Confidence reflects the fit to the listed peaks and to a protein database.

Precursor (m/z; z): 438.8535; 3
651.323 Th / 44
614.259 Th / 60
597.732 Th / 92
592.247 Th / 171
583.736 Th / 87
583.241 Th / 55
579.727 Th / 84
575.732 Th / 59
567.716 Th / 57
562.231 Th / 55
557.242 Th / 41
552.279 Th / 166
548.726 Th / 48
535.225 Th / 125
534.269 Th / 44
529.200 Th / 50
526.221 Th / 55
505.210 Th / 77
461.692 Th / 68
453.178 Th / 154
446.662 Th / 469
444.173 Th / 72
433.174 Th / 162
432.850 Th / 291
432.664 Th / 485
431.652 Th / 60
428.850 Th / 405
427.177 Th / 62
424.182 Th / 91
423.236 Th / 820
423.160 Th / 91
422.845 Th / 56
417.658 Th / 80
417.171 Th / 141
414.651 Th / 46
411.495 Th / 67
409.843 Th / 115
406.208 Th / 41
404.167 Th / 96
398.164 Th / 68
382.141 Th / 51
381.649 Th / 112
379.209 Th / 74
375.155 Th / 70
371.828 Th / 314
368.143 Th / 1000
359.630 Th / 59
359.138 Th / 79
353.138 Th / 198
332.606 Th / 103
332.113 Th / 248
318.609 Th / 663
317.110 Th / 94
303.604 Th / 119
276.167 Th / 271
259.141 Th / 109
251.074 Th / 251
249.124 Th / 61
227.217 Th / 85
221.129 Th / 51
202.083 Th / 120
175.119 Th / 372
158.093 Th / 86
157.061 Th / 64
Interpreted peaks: y1 +R at 175.119, y2 +T at 276.167, y3 +F at 423.236, y8++ at 557.242, y8+++ at 371.828, y9++ +N at 614.259, y9+++ at 409.843, b2 +SN at 202.083, y1-NH3 at 158.093, y2-NH3 at 259.141, y3-NH3 at 406.208, y8-NH3++ at 548.726, precursor-H2O+++ at 432.850, precursor-NH3+++ at 433.174
Candidate: SNFNYVEFTR + a calcium ion in place of two protons (+37.947 Da) (site open)
Confidence: 0.90
Competing matches: n/a
Organism: Danio rerio

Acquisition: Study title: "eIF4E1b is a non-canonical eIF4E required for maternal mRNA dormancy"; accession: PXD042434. Species: Danio rerio. The study asks how the germline-specific cap-binding protein eIF4E1b stores and represses maternal mRNAs in zebrafish. Interaction partners were identified by anti-GFP immunoprecipitation with mass spectrometry from oocytes and embryos expressing GFP-tagged eIF4E1b or eIF4E1c, with wild-type lysates as bead controls. TMT proteomics of embryo stages and proteomics of mutant gonads were also performed. Peptides were generated by digestion with trypsin. The fragmentation method was HCD.